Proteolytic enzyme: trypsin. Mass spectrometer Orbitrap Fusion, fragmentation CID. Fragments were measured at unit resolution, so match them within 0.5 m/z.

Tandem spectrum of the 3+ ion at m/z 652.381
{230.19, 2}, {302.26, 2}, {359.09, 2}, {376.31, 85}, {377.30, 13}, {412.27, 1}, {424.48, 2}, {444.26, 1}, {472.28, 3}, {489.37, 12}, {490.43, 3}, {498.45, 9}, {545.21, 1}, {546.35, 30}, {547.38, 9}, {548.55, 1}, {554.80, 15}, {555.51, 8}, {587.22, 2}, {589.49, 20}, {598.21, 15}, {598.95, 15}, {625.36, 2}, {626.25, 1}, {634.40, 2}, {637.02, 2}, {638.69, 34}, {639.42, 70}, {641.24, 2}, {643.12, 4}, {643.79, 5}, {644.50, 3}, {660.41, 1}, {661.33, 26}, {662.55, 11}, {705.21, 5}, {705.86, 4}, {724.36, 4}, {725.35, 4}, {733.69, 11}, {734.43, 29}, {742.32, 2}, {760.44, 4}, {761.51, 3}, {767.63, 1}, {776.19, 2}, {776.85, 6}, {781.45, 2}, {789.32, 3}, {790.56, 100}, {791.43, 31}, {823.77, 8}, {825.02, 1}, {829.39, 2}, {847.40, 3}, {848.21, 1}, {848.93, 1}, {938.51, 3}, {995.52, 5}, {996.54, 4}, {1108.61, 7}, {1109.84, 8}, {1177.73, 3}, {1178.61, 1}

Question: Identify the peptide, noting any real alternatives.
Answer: [TMT6plex]-TFFVVDGLSVDGIK[TMT6plex] (99%)

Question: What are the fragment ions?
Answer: 376.31 is y1+ | 377.30 is y1+ iso1 | 489.37 is y2+ | 490.43 is y2+ iso1 | 498.45 is b7++ | 546.35 is y3+ | 547.38 is y3+ iso1 | 554.80 is b8++ | 589.49 is b9-H2O++ | 598.21 is b9++ | 625.36 is b3+ | 638.69 is b10-H2O++ | 661.33 is y4+ | 724.36 is b4+ | 733.69 is b12++ | 760.44 is y5+ | 781.45 is b13-H2O++ | 790.56 is b13++ | 847.40 is y6+ | 848.21 is y6+ iso1 | 938.51 is b6+ | 995.52 is b7+ | 1108.61 is b8+ | 1177.73 is b9-H2O+ | 1178.61 is b9-H2O+ iso1

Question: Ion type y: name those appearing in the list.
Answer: y1, y2, y3, y4, y5 and y6.

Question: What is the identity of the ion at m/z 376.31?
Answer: It is y1+ at m/z 376.31: the last residue (K), charge 1+.

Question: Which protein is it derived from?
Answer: Endonuclease V (PAPYR_5276, A0ABQ8UHR3), residues 82 to 95.